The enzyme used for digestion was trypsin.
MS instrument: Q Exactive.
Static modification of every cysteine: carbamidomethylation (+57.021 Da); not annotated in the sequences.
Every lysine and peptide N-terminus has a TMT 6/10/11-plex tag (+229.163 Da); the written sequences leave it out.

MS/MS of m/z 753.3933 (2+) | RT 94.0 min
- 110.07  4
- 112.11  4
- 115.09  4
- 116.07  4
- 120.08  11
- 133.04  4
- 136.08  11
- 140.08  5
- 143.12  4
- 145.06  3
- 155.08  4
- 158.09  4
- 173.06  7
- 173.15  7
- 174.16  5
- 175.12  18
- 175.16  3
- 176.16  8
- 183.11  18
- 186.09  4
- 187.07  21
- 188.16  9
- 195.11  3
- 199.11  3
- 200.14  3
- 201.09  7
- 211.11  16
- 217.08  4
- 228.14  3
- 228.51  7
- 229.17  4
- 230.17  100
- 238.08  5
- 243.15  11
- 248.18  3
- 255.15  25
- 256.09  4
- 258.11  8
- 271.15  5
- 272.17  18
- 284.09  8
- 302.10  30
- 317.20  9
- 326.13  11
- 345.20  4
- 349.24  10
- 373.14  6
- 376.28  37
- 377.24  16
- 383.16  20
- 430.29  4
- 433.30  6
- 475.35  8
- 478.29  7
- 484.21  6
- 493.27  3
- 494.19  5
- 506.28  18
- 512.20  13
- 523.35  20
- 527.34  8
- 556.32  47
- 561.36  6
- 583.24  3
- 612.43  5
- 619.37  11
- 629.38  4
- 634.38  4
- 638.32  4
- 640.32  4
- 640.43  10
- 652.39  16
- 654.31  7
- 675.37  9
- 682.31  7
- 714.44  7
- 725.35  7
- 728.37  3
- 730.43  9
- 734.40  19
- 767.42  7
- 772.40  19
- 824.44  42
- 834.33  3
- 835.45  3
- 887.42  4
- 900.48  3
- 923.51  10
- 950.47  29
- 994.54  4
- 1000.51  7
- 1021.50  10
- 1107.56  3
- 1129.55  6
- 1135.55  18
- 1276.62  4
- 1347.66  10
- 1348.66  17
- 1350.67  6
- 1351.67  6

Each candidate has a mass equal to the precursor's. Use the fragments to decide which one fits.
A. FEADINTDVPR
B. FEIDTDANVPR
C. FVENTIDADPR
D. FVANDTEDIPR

Candidate B, FEIDTDANVPR.

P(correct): 0.99
Peak labels: 120.08 (imm. F); 158.09 (y1-NH3); 175.12 (y1); 230.17 (tag ion); 255.15 (y2-NH3); 272.17 (y2); 349.24 (a1); 377.24 (b1); 478.29 (a2); 506.28 (b2); 556.32 (y5); 619.37 (b3); 734.40 (b4); 772.40 (y7); 835.45 (b5); 887.42 (y8); 950.47 (b6); 1000.51 (y9); 1021.50 (b7); 1107.56 (a8); 1129.55 (y10); 1135.55 (b8)